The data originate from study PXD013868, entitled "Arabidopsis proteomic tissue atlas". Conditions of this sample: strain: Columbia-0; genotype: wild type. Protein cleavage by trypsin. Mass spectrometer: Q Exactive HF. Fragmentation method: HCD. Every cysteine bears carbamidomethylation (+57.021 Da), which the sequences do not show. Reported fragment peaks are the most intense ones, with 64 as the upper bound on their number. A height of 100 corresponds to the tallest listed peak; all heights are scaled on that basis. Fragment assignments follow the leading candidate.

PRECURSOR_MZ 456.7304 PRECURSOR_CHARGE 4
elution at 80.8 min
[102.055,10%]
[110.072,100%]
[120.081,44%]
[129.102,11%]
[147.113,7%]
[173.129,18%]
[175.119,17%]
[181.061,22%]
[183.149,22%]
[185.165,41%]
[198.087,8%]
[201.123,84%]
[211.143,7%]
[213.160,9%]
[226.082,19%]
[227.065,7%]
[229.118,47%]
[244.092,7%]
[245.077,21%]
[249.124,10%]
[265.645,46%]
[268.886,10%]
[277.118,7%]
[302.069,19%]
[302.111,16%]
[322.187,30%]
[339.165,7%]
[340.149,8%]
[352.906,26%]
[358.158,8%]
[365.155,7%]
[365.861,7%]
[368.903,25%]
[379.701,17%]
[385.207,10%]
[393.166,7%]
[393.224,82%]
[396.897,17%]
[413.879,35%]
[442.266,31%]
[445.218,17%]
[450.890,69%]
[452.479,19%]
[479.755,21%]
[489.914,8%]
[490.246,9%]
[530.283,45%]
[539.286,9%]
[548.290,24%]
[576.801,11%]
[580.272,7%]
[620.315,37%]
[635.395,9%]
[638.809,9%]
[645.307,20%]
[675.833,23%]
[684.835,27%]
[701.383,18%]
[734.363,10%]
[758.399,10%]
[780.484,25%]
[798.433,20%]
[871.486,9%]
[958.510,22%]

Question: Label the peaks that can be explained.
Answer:
m/z 175.12: y1
m/z 322.19: y2
m/z 393.22: y3
m/z 530.28: y4
m/z 265.65: y4++
m/z 645.31: y5
m/z 758.40: y6
m/z 379.70: y6++
m/z 871.49: y7
m/z 958.51: y8
m/z 479.76: y8++
m/z 548.29: y9++
m/z 365.86: y9+++
m/z 576.80: y10++
m/z 620.32: y11++
m/z 413.88: y11+++
m/z 684.84: y12++
m/z 734.36: y13++
m/z 489.91: y13+++
m/z 244.09: b2
m/z 539.29: y9-H2O++
m/z 675.83: y12-H2O++
m/z 226.08: b2-H2O
m/z 227.07: b2-NH3
m/z 339.17: b3-H2O
m/z 340.15: b3-NH3
m/z 638.81: b12-H2O++
m/z 452.48: p-NH3++++
m/z 173.13: internal SL-CO
m/z 185.17: internal LV-CO
m/z 201.12: internal SL
m/z 213.16: internal LV
m/z 229.12: internal DL
m/z 102.06: imm(E)
m/z 110.07: imm(H)
m/z 120.08: imm(F)
m/z 490.25: y13+++ iso1

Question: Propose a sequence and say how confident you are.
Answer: QDLVESGHSLLDHAFR (0.99)

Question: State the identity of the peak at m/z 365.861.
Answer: m/z 365.861 represents y9+++, namely the last 9 residues (HSLLDHAFR), charge 3+.

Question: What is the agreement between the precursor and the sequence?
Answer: The error is -2.0 ppm, given a calculated m/z of 456.7313.

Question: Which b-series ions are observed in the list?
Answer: b2.

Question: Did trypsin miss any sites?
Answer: None.